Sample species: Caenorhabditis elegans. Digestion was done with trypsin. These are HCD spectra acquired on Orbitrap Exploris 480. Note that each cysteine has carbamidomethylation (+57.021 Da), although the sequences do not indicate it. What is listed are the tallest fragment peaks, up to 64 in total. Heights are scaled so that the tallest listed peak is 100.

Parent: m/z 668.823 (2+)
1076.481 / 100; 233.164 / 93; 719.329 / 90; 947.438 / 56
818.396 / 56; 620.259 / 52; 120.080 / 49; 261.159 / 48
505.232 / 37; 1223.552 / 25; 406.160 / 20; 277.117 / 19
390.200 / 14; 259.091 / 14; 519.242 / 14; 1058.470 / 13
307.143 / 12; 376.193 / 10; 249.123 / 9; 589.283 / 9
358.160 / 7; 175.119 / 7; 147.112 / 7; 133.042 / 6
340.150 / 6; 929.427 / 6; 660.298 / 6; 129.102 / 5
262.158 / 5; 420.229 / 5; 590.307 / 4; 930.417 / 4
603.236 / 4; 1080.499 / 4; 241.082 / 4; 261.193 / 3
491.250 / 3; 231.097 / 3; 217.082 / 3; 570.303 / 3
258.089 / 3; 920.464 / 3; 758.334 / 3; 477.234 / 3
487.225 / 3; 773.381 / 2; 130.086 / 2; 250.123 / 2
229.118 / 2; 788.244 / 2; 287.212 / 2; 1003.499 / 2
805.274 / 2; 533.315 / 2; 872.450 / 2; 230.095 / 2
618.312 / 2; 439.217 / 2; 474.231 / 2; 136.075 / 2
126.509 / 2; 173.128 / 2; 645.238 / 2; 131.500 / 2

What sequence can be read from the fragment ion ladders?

Precursor neutral mass is 1335.631 Da (m/z 668.823, charge state 2+).

y ions in order from the C-terminus, measured from water plus a proton (19.018):
y1 175.119: +156.101 = R
y3 376.193: +201.074 = perhaps N + S (order unknown)
y4 505.232: +129.039 = E
y5 620.259: +115.027 = D
y6 719.329: +99.070 = V
y7 818.396: +99.067 = V
y8 947.438: +129.042 = E
y9 1076.481: +129.043 = E
y10 1223.552: +147.071 = F
How far from the last y ion to MH+? 113.09 = L/I

b ions in order from the N-terminus, measured from a proton (1.007):
b2 261.159: +260.152 = perhaps F + L/I (order unknown)
b3 390.200: +129.041 = E
b4 519.242: +129.042 = E
b5 618.312: +99.070 = V

Partial sequence: LFEEVVDE<201.074>R. Any L could be I.

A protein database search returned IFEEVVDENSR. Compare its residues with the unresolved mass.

The gap of 201.074 is NS, calculated 201.075.
The peptide's calculated mass is 1335.631 Da.

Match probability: 0.99
What each peak is:
y1 175.119
y3 376.193
y4 505.232
y5 620.259
y6 719.329
y7 818.396
y8 947.438
y9 1076.481
y10 1223.552
b2 261.159
b3 390.200
b4 519.242
b5 618.312
y4-H2O 487.225
y5-NH3 603.236
y8-H2O 929.427
y8-NH3 930.417
b9-NH3 1058.470
a2 233.164
a4 491.250
precursor-NH3^2 660.298
internal EV 229.118
internal EE-CO 231.097
internal EE-H2O 241.082
internal FE-CO 249.123
internal EE 259.091
internal FE 277.117
internal EEV-H2O 340.150
internal EEV 358.160
internal FEE 406.160
F immonium 120.080